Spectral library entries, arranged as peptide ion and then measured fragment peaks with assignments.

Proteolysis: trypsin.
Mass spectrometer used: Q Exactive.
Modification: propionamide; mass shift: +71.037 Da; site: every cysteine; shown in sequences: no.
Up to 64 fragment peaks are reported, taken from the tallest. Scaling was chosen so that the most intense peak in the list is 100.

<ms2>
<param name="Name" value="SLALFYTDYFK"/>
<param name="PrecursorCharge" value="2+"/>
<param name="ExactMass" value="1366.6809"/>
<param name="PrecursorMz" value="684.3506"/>
<mz_values>101.071 110.072 120.081 129.066 129.103 130.087 136.076 147.113 157.134 159.092 169.133 173.129 175.119 183.149 185.129 187.145 196.144 197.129 201.124 211.144 214.155 217.134 224.139 233.165 242.150 243.111 245.129 249.160 272.160 277.155 283.144 294.181 295.165 311.137 359.028 380.146 390.240 414.213 457.245 474.251 488.284 527.213 572.273 601.368 673.317 674.328 675.898 686.403 714.462 750.404 782.429 815.448 821.428 828.495 836.385 837.378 914.510 983.454 1011.567 1014.578 1096.536 1124.654 1127.659 1167.574</mz_values>
<intensity_values>7 10 31 7 13 7 47 15 16 22 9 91 13 9 10 6 12 16 78 8 31 11 6 6 14 6 16 58 55 100 9 14 18 7 16 13 23 8 15 7 13 8 10 11 17 7 7 7 7 9 20 12 7 18 26 11 6 31 41 14 11 7 14 17</intensity_values>
<assignment>"" "" "imm F" "" "y1-H2O" "y1-NH3" "imm Y" "y1" "int(LA-CO)" "" "" "a2" "" "" "int(LA)" "" "" "" "b2" "" "" "" "" "" "" "" "" "" "b3" "y2-NH3" "int(FY-CO)" "y2" "" "int(FY)" "" "int(YTD)" "" "" "y3" "" "" "int(FYTD)" "y4" "" "y5" "" "" "" "" "" "" "" "" "" "y6" "" "" "y7" "" "" "y8" "" "" "y9"</assignment>
</ms2>
Match probability: 0.99